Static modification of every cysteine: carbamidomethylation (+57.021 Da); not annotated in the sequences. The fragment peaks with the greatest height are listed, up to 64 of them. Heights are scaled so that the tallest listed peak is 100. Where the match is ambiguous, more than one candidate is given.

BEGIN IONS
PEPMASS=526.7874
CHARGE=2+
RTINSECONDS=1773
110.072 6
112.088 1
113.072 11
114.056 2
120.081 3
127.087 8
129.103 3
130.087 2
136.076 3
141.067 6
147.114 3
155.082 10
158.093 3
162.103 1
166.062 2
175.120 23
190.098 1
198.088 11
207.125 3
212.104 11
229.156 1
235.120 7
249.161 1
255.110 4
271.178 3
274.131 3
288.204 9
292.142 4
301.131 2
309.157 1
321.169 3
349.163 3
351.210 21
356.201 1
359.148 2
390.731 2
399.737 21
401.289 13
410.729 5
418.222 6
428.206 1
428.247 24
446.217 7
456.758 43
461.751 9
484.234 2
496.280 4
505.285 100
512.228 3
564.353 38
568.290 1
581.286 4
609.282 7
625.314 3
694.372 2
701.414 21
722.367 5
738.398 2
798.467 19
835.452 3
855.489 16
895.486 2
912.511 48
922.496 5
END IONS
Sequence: (+43.01)-PGGPHYILR (confidence 99%)
Mods: carbamylation on the N-terminus
Precursor mass error: +3.7 ppm
Explained intensity: 66%
Bond coverage: 8 of 8
From protein: Delta-1-pyrroline-5-carboxylate dehydrogenase, mitochondrial (ALDH4A1, P30038)
Residues: 532-540
Species: Homo sapiens
Order taken from the database: none
Identified fragments: 110.072 (Imm-H) | 112.088 (Imm-R-NH3) | 113.072 (a1) | 127.087 (int(GP-CO)) | 136.076 (Imm-Y) | 141.067 (b1) | 155.082 (int(GP)) | 158.093 (y1-NH3) | 175.120 (y1) | 198.088 (b2) | 207.125 (int(PH-CO)) | 212.104 (int(GGP)) | 235.120 (int(PH)) | 255.110 (b3) | 271.178 (y2-NH3) | 288.204 (y2) | 292.142 (int(GPH)) | 301.131 (int(HY)) | 349.163 (int(GGPH)) | 351.210 (y5++) | 399.737 (y6++) | 401.289 (y3) | 428.247 (y7++) | 456.758 (y8++) | 564.353 (y4) | 701.414 (y5) | 798.467 (y6) | 855.489 (y7) | 895.486 (y8-NH3) | 912.511 (y8)

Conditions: The sample material stems from Homo sapiens. The sample: clinical group: histologically normal; time: adult; material: liver; extract: basic reversed-phase peptide fractionation; method: basic reversed-phase fractionation, LTQ Orbitrap Velos; fraction: 07. The protein sample was treated with trypsin for digestion. For these spectra the fragmentation method was HCD.